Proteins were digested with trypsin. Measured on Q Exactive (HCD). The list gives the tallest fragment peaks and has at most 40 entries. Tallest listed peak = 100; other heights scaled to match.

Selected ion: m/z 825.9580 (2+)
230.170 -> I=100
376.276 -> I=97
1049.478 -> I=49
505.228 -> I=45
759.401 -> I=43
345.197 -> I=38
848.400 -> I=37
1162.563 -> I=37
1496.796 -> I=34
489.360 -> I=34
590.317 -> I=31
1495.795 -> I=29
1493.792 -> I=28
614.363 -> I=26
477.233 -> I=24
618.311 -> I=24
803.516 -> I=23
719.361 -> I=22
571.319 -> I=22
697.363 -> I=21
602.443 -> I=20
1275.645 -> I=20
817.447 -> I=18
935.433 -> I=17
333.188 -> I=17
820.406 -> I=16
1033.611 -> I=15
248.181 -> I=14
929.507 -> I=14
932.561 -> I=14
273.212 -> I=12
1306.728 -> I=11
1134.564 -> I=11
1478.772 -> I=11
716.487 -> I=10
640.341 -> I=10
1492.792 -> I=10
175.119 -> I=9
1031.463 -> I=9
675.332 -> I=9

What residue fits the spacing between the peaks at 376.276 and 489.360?
The two peaks differ by 113.084; this matches leucine or isoleucine (L/I), residue mass 113.084.

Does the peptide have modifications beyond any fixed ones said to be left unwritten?
Yep: a TMT 6/10/11-plex tag on the N-terminus, carbamidomethylation on C2 and a TMT 6/10/11-plex tag on K10.

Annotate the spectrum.
230.170: intact tag; 345.197: b1; 376.276: y1; 477.233: a2; 489.360: y2; 505.228: b2; 590.317: a3; 602.443: y3; 618.311: b3; 716.487: y4; 719.361: b4; 803.516: y5; 817.447: p-NH3 2+; 820.406: a5; 848.400: b5; 932.561: y6; 935.433: b6; 1031.463: b7-H2O; 1033.611: y7; 1049.478: b7; 1134.564: a8; 1162.563: b8; 1275.645: b9; 1306.728: y9

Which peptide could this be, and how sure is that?
[+229.1629]-DC[+57.0215]LTESNLIK[+229.1629] (high)

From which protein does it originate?
Protein-glutamine gamma-glutamyltransferase 2 (TGM2, P21980), residues 553 to 562.